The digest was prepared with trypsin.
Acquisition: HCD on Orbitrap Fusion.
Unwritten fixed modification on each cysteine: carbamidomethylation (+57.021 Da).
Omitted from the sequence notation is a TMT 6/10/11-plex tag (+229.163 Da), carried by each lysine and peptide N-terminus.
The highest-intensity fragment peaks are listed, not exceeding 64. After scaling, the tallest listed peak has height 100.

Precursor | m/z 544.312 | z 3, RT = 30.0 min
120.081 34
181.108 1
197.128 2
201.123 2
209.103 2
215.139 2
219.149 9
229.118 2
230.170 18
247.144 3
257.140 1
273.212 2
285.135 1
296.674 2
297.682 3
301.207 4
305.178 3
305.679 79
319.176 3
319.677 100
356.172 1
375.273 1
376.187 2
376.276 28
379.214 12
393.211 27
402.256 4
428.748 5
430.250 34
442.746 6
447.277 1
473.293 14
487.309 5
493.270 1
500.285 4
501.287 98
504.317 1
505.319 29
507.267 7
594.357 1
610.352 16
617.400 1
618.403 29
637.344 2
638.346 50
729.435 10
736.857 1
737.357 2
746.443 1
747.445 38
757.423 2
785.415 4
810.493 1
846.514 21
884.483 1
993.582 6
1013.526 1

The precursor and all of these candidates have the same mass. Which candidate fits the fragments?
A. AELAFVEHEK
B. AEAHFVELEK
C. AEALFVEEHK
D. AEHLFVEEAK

B

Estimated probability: 99%
Peaks accounted for: 376.276 -> y1+, 505.319 -> y2+, 618.403 -> y3+, 747.445 -> y4+, 846.514 -> y5+, 993.582 -> y6+, 301.207 -> b1+, 430.250 -> b2+, 501.287 -> b3+, 638.346 -> b4+, 319.677 -> b4++, 785.415 -> b5+, 393.211 -> b5++, 884.483 -> b6+, 442.746 -> b6++, 1013.526 -> b7+, 507.267 -> b7++, 487.309 -> y2-H2O+, 729.435 -> y4-H2O+, 273.212 -> a1+, 402.256 -> a2+, 473.293 -> a3+, 610.352 -> a4+, 757.423 -> a5+, 181.108 -> internal AH-CO, 201.123 -> internal VE-CO, 209.103 -> internal AH, 219.149 -> internal FV-CO, 229.118 -> internal VE, 247.144 -> internal FV, 257.140 -> internal HF-CO, 285.135 -> internal HF, 356.172 -> internal AHF, 376.187 -> internal FVE, 120.081 -> F immonium, 230.170 -> whole tag